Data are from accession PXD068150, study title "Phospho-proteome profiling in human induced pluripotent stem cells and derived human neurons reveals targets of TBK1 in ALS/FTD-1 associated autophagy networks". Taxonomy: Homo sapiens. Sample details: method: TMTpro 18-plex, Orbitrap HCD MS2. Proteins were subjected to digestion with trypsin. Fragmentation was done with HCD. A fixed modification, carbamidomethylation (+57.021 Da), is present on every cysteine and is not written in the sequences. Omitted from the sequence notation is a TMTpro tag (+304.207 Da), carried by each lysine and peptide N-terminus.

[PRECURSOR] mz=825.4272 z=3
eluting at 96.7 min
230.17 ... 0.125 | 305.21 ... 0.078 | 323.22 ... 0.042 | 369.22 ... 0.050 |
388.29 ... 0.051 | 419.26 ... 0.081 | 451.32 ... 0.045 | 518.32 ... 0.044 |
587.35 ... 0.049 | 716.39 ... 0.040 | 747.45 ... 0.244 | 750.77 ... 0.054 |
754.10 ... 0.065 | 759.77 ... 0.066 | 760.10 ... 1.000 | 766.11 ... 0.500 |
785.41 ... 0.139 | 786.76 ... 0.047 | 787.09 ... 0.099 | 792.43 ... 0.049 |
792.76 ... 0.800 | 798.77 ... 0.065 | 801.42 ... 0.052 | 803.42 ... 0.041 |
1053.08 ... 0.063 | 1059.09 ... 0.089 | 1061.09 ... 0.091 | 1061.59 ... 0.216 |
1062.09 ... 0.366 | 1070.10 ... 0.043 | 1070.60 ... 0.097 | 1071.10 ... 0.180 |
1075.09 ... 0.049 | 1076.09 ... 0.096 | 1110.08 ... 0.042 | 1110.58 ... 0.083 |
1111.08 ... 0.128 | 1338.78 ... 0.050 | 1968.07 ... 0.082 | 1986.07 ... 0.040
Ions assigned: 305.21 intact tag | 419.26 b1 | 451.32 y1 | 518.32 b2 | 587.35 b3-H3PO4 | 716.39 b4-H3PO4 | 747.45 y7++ | 792.76 p-H3PO4+++
Potential peptides:
  NVS(ph)ES(ph)PNRKNEK [high, 99%]
Molecular formula: C80[13C]21H173N23[15N]6O37P2 | Calculated mass: 2473.2549 Da | Mass error: +2.0 ppm | Share of listed intensity explained: 25% | Bond coverage: 4 of 11 | Protein: Peptidyl-prolyl cis-trans isomerase G (PPIG, Q13427) | Residues: 411-422